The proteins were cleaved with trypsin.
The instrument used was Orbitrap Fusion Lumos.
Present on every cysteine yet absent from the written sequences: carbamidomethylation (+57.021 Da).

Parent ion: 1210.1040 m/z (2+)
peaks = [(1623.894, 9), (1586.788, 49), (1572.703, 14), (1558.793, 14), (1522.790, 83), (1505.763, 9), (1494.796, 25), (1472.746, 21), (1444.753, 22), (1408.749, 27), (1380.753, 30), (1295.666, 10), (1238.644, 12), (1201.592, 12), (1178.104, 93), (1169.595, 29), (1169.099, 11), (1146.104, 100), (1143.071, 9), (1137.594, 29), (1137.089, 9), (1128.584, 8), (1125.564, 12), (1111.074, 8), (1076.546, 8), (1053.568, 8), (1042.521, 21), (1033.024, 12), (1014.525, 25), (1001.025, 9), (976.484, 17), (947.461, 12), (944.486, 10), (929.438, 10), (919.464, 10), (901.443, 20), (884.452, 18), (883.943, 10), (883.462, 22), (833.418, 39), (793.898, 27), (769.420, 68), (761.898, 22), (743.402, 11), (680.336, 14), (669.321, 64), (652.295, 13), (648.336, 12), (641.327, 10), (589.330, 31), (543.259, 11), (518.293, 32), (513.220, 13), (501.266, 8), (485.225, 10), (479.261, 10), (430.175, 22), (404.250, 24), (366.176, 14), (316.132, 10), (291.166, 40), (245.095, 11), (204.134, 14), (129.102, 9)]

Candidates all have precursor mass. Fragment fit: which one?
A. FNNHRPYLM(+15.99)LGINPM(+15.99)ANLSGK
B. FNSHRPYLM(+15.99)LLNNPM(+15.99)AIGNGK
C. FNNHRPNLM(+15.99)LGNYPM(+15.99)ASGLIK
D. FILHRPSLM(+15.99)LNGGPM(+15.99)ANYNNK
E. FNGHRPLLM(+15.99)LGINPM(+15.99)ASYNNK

Best fit: A
Matching b and y ions: 15 for A, 1 for B, 2 for C, 2 for D and 1 for E.

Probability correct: 99%
Ion assignments: 1178.10 is precursor-64^2, 1522.79 is b13-64, 769.42 is y8-64, 669.32 is b5, 1586.79 is b13, 291.17 is y3, 833.42 is y8, 518.29 is y5, 589.33 is y6, 793.90 is b13^2, 1408.75 is b12-64, 1014.53 is a8, 404.25 is y4, 1444.75 is a12, 883.46 is y9-64, 430.18 is int NPM(+15.99)A, 1042.52 is b8, 1472.75 is b12, 901.44 is a7, 680.34 is b11^2, 1558.79 is a13, 204.13 is y2, 652.30 is b5-17, 513.22 is b4, 1238.64 is b10-64, 1201.59 is precursor-17^2, 947.46 is y9, 1125.56 is b9-64, 245.10 is b2-17, 543.26 is int PM(+15.99)ANL, 1295.67 is b11-64, 929.44 is b7, 485.23 is a4, 316.13 is int PM(+15.99)A, 641.33 is a5, 129.10 is y1-18, 1053.57 is y11-64, 501.27 is y5-17